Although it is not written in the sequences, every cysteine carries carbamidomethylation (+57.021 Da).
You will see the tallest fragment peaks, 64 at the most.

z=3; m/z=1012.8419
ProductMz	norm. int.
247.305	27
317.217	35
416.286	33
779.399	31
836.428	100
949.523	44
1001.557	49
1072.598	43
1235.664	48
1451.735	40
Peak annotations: 317.22 [y3], 416.29 [y4], 779.40 [b8], 836.43 [b9], 1001.56 [y10], 1072.60 [y11], 1235.66 [y12], 1451.74 [y14]
Leading candidate: TVHAALDAGITTFDTADTYANTAAEVVLGK [good, 90%]
Modifications: none
Chemical formula: C133H210N34O47
Theoretical neutral mass: 3035.5088 Da
Mass error: -1.6 ppm
Backbone bonds with an ion: 8 of 29
Measured neutral mass: 3035.504 Da

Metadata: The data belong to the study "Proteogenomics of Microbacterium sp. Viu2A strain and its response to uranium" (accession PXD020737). The material is from Microbacterium sp. Proteins separated briefly by SDS-PAGE, excised as polyacrylamide bands, trypsin-digested; peptides analysed by nanoLC-MS/MS on a Q Exactive HF with a 180-min gradient. Conditions of this sample: strain: Viu2A. Protease: trypsin. The mass spectrometer was Q Exactive HF.